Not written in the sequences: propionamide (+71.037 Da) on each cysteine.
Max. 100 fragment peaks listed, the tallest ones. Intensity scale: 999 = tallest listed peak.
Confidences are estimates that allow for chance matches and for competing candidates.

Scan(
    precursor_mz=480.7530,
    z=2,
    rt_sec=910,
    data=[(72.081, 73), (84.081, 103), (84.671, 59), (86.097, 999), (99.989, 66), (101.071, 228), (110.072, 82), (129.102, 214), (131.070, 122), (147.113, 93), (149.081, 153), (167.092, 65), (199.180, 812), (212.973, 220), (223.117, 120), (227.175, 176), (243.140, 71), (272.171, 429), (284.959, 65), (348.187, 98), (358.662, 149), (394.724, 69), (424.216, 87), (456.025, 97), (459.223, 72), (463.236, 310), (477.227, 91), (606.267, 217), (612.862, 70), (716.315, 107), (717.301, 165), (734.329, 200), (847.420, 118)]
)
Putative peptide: LLQEESNK (99%)
Formula: C40H69N11O16 | Error: -1.0 ppm | Intensity explained: 65% | Bond coverage: 6 of 7 | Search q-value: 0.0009
What each peak is: 84.081 is immonium K-NH3, 86.097 is immonium L/I, 101.071 is immonium Q, 129.102 is y1-H2O, 147.113 is y1, 199.180 is a2, 227.175 is b2, 348.187 is y3, 358.662 is y6-H2O²⁺, 424.216 is y7²⁺, 459.223 is y4-H2O, 477.227 is y4, 606.267 is y5, 716.315 is y6-H2O, 717.301 is y6-NH3, 734.329 is y6, 847.420 is y7

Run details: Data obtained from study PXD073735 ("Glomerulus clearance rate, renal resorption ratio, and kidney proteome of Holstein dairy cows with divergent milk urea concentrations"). Sample organism: Bos taurus. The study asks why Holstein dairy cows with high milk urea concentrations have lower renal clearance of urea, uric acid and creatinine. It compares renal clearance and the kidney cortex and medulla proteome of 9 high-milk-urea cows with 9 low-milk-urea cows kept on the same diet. The sample: strain: German Holstein; material: kidney cortex and medulla; medium: total mixed ration, 15% crude protein. The proteins had been digested by trypsin. Instrument = Q Exactive HF.